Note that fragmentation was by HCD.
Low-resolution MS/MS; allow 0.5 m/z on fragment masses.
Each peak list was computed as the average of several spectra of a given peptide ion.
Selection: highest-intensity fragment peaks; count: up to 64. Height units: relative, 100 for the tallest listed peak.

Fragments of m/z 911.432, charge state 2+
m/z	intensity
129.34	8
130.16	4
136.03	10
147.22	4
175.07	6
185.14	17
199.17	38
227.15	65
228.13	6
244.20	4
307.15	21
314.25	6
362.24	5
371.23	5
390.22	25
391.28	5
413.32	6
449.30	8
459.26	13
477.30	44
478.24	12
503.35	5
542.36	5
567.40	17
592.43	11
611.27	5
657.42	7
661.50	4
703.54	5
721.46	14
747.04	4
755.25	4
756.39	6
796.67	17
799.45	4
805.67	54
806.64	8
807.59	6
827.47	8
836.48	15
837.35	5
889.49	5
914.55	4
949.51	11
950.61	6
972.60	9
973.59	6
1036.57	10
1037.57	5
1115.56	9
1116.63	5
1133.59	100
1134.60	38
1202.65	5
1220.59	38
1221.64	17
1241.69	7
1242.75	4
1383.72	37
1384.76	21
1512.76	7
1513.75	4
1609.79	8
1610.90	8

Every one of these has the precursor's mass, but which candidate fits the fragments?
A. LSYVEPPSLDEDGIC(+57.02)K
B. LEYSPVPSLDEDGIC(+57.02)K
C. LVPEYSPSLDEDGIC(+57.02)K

The answer is C. Counting the matched b and y ions gives 10 for A, 10 for B and 17 for C.

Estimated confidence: 99%
Peaks accounted for: 1133.59 -> y10; 805.67 -> y14^2; 477.30 -> y4; 1220.59 -> y11; 1134.60 -> y10+i; 1383.72 -> y12; 1384.76 -> y12+i; 307.15 -> y2; 1221.64 -> y11+i; 796.67 -> y14-H2O^2; 185.14 -> a2; 567.40 -> y10^2; 836.48 -> y7; 721.46 -> y6; 459.26 -> y4-H2O; 478.24 -> y4+i; 949.51 -> y8; 592.43 -> y5; 136.03 -> Imm-Y; 1036.57 -> y9; 1115.56 -> y10-H2O; 1609.79 -> y14; 1610.90 -> y14+i; 1512.76 -> y13; 950.61 -> y8+i; 837.35 -> y7+i; 1037.57 -> y9+i; 703.54 -> y6-H2O; 147.22 -> y1; 661.50 -> a6; 1513.75 -> y13+i